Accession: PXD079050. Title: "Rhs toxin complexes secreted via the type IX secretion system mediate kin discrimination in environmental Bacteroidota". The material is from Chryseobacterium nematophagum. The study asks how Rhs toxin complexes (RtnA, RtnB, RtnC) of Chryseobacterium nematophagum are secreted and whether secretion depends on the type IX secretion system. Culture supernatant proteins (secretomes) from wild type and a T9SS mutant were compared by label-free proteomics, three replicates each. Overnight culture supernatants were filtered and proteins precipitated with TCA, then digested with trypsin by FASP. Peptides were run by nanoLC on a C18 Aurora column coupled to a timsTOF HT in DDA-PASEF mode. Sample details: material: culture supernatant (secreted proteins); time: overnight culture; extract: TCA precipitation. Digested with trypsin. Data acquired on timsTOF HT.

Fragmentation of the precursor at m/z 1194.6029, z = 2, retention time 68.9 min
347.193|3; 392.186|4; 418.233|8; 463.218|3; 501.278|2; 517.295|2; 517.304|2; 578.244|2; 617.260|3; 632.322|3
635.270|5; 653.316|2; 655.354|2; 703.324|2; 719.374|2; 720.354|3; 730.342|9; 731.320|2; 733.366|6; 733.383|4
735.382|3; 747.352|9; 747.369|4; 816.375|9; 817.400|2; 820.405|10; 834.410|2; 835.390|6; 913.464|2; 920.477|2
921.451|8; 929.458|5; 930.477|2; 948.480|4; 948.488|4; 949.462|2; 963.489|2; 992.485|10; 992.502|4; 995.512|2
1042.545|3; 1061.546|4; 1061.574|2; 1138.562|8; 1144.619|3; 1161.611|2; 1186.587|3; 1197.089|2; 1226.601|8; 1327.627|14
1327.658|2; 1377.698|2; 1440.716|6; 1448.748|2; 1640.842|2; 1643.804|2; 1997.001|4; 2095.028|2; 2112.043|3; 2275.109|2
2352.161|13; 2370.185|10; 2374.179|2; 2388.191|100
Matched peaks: {"2388.19": "parent", "1327.63": "y13", "992.49": "y10", "820.41": "y8", "730.34": "b7-H2O", "418.23": "y4", "1226.60": "y12", "921.45": "y9", "733.37": "y7", "1440.72": "y14", "835.39": "b8", "635.27": "b6", "1997.00": "y20", "1061.55": "b10", "392.19": "b3", "948.48": "b9", "2112.04": "y21", "347.19": "y3", "632.32": "y6", "617.26": "b6-H2O", "463.22": "b4", "517.30": "y5", "2275.11": "y22", "920.48": "a9", "578.24": "b5", "963.49": "y19^2+", "2095.03": "y21-NH3", "1640.84": "y16", "731.32": "b7-NH3"}
Peptide matches:
#1 IYDAN[+0.9840]GLSLLTSFATSTDVAEAK - confident, 99%
Chemical formula: C105H166N24O39
Monoisotopic mass: 2387.1744 Da
Mass error: +7.1 ppm
Explained intensity: 66%
Bond coverage: 19 of 22
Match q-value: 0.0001
Observed mass: 2387.191 Da